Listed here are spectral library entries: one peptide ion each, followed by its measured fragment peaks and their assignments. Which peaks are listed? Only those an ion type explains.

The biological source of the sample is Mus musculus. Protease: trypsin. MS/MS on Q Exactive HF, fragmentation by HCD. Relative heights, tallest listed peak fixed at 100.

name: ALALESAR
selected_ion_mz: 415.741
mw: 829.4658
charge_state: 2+
productMz: [157.1337, 158.0923, 175.1190, 185.1285, 256.1655, 316.1589, 333.1887, 462.2307, 557.3042, 575.3147, 646.3528]
RelativeIntensity: [100, 16, 45, 44, 8, 6, 23, 28, 7, 45, 72]
ann: ["a2", "y1-NH3", "y1", "b2", "b3", "y3-NH3", "y3", "y4", "y5-H2O", "y5", "y6"]
Assignment confidence: confident, 99%

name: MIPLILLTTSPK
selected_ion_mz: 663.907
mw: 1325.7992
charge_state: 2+
productMz: [129.1025, 130.0863, 147.1130, 217.1370, 226.1547, 244.1656, 245.1318, 324.2283, 331.1982, 432.2466, 437.3122, 533.2924, 541.8452, 550.3963, 646.3768, 759.4620, 872.5449, 985.6284]
RelativeIntensity: [17, 5, 9, 100, 6, 24, 15, 41, 14, 9, 17, 24, 17, 6, 36, 50, 65, 20]
ann: ["y1-H2O", "y1-NH3", "y1", "a2", "y2-H2O", "y2", "b2", "IPL internal", "y3", "y4", "IPLI internal", "y5", "y10 2+", "PLILL internal", "y6", "y7", "y8", "y9"]
Assignment confidence: confident, 99%